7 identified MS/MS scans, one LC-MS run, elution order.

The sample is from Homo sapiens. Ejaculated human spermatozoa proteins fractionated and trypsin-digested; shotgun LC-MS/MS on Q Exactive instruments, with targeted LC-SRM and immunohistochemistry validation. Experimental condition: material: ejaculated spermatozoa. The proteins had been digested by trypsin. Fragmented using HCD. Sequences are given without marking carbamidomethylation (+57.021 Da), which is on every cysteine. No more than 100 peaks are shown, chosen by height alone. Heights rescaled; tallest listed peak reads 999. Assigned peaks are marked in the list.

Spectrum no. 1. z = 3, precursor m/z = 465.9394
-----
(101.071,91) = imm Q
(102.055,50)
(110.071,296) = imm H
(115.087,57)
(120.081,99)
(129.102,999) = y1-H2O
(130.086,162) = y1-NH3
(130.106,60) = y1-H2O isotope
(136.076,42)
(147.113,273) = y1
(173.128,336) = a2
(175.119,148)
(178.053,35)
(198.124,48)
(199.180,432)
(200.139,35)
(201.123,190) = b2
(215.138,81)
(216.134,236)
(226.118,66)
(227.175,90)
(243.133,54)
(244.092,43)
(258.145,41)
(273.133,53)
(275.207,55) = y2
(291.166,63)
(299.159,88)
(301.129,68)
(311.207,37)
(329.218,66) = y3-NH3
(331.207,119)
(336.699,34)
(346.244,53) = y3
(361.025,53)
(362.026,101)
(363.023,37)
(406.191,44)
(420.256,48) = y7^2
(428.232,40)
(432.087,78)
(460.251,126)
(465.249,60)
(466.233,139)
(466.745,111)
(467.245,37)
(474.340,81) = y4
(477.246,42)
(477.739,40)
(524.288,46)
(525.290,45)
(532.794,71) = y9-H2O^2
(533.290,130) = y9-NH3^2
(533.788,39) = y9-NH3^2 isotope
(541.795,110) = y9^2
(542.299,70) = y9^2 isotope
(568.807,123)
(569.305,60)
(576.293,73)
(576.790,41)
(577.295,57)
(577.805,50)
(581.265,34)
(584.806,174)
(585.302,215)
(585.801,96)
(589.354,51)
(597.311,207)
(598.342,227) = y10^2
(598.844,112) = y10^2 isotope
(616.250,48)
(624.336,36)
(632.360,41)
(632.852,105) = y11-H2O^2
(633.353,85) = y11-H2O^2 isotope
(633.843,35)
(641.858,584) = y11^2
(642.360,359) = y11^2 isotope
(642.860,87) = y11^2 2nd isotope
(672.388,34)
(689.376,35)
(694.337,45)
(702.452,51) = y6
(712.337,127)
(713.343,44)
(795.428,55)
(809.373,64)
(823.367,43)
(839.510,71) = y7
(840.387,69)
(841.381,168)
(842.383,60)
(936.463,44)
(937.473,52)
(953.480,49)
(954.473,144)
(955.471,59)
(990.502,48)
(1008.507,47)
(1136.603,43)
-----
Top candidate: ISLQDHLDKAKK
Match confidence: 0.90

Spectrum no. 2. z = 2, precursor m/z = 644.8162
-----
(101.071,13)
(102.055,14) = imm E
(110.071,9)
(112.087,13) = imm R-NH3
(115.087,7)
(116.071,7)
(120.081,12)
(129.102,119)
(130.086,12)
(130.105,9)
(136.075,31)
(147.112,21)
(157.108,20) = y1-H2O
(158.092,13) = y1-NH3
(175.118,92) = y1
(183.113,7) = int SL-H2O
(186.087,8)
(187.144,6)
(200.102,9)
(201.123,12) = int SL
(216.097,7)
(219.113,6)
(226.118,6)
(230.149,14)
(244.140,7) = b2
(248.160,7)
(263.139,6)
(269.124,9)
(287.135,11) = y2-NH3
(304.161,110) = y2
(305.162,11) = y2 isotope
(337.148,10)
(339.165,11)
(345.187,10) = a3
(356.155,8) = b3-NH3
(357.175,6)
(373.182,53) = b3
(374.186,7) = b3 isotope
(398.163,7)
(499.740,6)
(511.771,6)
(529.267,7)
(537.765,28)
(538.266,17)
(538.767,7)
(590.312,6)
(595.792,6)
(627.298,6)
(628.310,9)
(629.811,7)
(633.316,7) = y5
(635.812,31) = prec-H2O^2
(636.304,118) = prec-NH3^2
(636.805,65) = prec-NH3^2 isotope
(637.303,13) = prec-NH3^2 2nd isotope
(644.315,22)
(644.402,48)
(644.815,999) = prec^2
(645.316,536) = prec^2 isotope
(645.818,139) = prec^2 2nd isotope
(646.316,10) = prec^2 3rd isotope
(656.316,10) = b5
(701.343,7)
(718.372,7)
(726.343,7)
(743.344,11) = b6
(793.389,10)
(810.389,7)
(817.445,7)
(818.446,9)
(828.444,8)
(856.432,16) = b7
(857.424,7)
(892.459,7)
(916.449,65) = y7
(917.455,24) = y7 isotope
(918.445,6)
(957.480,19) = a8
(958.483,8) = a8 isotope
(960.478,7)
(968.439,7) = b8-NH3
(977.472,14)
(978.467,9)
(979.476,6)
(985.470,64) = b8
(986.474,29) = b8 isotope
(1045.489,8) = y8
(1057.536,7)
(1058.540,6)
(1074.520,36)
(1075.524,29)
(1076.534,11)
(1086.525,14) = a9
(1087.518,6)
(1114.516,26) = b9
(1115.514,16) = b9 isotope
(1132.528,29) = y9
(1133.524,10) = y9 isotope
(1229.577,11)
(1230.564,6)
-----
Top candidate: RSEPWSLEER
Match confidence: 0.99

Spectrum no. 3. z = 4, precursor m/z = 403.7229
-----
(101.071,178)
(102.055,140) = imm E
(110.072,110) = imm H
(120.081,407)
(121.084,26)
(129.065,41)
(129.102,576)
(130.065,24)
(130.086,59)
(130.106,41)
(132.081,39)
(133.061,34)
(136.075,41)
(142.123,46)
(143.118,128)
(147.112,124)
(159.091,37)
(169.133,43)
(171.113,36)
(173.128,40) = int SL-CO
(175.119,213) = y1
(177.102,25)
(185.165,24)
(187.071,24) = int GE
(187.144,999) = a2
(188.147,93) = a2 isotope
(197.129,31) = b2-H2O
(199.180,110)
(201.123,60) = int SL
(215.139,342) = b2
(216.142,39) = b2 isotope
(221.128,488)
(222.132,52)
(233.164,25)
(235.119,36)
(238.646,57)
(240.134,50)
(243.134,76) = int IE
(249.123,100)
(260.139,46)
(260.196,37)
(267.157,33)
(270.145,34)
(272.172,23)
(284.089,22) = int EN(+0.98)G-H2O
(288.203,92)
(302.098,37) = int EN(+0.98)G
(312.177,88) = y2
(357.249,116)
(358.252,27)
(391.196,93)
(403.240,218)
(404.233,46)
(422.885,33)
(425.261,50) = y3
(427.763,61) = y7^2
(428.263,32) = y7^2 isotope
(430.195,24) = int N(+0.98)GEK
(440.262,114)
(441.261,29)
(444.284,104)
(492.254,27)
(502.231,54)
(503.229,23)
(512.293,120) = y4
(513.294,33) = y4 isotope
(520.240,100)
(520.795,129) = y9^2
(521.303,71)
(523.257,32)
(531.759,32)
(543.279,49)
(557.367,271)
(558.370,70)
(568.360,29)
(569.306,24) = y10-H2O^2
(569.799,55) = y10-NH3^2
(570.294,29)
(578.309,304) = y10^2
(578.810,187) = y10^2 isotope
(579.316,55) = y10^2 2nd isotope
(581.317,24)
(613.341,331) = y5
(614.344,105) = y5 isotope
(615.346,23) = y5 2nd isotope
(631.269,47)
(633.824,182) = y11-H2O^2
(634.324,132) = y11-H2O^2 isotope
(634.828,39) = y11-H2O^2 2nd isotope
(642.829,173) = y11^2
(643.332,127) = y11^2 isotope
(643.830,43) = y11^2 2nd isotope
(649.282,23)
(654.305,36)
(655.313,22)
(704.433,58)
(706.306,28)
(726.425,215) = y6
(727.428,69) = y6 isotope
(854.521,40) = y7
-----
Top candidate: TLIEN(+0.98)GEKITSLHR
Match confidence: 0.99

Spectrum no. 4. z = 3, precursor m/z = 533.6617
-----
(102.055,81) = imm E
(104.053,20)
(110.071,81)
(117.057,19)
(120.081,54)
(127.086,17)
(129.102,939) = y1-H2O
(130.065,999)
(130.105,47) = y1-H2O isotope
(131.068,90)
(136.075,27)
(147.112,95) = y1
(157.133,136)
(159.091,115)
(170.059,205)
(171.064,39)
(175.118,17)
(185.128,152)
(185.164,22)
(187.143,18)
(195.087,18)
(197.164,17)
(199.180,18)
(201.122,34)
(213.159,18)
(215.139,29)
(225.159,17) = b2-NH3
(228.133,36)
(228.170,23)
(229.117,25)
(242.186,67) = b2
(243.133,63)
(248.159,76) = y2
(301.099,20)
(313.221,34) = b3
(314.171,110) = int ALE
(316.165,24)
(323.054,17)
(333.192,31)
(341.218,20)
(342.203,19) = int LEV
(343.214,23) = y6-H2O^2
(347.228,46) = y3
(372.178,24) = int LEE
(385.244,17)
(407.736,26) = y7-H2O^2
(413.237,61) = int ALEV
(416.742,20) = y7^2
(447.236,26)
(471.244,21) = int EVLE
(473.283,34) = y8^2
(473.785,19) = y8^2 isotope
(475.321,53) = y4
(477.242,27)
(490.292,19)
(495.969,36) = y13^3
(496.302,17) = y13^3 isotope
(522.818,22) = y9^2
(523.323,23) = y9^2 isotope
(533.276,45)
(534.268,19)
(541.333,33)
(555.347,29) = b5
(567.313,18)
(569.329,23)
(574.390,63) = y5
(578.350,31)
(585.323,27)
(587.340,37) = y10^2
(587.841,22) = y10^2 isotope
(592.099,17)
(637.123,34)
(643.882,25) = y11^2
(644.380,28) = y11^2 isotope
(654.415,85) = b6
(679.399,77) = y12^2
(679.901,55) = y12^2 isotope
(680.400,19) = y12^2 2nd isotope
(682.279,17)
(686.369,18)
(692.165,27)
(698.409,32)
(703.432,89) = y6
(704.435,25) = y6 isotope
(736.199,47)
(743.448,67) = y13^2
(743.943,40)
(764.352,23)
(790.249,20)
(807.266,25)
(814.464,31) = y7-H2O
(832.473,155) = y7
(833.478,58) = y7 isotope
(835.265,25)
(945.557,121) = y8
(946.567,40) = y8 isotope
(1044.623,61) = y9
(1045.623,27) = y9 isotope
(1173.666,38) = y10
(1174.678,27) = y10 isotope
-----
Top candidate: IKALEVLEEVKVTK
Match confidence: 0.99

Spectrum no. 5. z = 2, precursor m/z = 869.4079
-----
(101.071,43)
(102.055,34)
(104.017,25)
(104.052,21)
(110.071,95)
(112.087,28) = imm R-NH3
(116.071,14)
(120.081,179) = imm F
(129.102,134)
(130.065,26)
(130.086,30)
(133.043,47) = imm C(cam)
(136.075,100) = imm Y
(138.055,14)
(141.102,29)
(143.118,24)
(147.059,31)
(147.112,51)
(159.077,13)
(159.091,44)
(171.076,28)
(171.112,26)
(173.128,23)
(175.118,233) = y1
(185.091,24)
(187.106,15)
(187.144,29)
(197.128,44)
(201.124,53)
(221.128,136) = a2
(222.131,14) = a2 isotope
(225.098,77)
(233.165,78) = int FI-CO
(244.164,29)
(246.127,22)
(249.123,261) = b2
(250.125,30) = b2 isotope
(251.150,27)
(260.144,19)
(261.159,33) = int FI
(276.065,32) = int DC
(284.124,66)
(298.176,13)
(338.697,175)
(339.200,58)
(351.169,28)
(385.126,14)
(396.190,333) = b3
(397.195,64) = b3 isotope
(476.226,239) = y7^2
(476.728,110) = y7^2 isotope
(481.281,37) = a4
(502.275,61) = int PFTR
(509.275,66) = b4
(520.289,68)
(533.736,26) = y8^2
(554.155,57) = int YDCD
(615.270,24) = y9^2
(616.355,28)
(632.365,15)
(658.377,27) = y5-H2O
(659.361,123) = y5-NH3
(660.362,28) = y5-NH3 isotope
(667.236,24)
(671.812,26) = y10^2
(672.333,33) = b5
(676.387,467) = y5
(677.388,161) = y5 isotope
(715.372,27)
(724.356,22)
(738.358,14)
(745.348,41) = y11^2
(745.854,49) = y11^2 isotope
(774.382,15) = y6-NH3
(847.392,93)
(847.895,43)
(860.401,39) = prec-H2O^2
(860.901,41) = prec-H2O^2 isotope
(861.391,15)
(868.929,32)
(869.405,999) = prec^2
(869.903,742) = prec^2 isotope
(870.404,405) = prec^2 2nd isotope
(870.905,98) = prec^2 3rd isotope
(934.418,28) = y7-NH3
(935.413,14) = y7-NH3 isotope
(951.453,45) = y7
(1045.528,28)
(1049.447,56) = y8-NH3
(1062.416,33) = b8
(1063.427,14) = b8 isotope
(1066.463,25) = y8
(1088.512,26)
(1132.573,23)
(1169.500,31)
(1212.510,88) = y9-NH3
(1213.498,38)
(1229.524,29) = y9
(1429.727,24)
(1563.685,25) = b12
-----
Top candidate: TFFIYDCDPFTRR
Match confidence: 0.99

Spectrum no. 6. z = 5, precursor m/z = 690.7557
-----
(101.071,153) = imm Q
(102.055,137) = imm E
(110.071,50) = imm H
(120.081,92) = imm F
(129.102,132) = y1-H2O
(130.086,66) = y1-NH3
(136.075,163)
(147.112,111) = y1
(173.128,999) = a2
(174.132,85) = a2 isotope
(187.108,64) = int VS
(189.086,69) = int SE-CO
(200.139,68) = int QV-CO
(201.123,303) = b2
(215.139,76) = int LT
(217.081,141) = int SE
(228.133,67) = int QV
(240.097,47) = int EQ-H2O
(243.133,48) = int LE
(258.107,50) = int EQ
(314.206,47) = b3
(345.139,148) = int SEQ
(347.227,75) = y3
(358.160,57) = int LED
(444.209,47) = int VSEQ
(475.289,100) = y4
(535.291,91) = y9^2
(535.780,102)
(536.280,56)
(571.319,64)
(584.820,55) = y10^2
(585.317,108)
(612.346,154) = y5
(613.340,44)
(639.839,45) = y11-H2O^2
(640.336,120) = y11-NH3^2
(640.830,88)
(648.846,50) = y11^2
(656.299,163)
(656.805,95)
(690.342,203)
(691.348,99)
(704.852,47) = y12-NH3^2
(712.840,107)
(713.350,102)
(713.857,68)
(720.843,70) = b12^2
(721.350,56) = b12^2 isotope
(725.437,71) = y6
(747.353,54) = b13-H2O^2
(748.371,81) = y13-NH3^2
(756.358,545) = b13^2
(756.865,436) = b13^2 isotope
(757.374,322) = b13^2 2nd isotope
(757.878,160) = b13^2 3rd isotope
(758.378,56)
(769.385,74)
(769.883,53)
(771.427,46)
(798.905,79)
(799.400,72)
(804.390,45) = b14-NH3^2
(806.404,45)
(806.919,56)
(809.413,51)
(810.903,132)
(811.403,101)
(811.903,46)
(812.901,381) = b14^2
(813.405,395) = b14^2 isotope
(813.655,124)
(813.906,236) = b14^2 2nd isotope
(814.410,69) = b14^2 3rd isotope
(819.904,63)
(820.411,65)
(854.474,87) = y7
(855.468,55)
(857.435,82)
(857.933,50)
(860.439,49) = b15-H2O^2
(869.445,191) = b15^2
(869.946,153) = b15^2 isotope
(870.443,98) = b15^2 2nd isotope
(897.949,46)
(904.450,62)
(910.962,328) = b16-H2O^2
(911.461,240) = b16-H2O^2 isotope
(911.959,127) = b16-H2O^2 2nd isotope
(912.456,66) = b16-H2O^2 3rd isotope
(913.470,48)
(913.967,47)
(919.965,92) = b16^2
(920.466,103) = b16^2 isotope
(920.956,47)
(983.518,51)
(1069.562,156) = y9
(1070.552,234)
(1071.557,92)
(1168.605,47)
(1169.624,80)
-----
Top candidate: SLLEDFHSRPEEAILTVSEQVSQEIHQSLK
Match confidence: 0.99

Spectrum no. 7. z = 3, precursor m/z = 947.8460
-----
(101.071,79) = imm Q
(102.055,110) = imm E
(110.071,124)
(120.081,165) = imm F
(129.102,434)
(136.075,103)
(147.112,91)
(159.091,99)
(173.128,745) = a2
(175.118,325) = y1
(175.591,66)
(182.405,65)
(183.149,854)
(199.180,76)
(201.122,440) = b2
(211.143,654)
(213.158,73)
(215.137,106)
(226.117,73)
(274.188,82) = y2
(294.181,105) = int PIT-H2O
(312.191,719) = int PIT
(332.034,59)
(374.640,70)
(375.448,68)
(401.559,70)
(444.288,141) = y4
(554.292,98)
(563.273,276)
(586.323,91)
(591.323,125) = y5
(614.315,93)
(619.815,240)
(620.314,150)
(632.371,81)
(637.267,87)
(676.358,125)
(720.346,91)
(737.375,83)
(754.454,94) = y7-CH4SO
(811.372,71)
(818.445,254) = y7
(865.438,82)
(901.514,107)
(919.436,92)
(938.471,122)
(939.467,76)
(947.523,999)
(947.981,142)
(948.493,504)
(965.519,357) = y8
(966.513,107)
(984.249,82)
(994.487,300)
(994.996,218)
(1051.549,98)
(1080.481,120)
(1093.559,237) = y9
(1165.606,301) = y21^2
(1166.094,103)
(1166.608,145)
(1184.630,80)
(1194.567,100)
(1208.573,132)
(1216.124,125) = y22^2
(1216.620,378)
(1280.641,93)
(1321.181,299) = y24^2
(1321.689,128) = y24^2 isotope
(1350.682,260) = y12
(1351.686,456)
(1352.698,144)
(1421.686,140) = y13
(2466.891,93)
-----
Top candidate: TVPITPDNVEKLLAAADQFNIM(+15.99)GIVR
Match confidence: 0.90